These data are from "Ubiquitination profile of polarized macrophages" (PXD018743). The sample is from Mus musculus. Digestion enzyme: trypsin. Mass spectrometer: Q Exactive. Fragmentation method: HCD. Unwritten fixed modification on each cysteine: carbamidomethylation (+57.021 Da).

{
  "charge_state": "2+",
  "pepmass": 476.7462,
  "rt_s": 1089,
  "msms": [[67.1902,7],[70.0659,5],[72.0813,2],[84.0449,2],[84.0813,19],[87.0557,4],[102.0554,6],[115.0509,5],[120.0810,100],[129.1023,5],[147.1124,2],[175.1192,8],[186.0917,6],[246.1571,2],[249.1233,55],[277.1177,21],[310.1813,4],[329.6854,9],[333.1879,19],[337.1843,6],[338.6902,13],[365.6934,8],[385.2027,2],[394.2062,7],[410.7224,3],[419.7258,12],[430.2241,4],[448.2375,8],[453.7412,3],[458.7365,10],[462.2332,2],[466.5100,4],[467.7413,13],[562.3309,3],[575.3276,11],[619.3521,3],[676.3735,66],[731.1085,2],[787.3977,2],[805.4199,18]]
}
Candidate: FETK(gg)SAR (confidence 0.99)
Theoretical neutral mass: 951.4774 Da | Backbone bonds with an ion: 6 of 6 | Protein: Coatomer subunit alpha (Copa, Q8CIE6) | Residues: 5-11 | Protein's organism: Mus musculus | Residues whose order the peaks leave open: none
Assigned peaks:
m/z 175.12: y1
m/z 246.16: y2
m/z 333.19: y3
m/z 575.33: y4
m/z 676.37: y5
m/z 338.69: y5++
m/z 805.42: y6
m/z 277.12: b2
m/z 329.69: y5-H2O++
m/z 787.40: y6-H2O
m/z 394.21: y6-H2O++
m/z 249.12: a2
m/z 467.74: prec-H2O++
m/z 84.04: imm(E-H2O)
m/z 102.06: imm(E)
m/z 120.08: imm(F)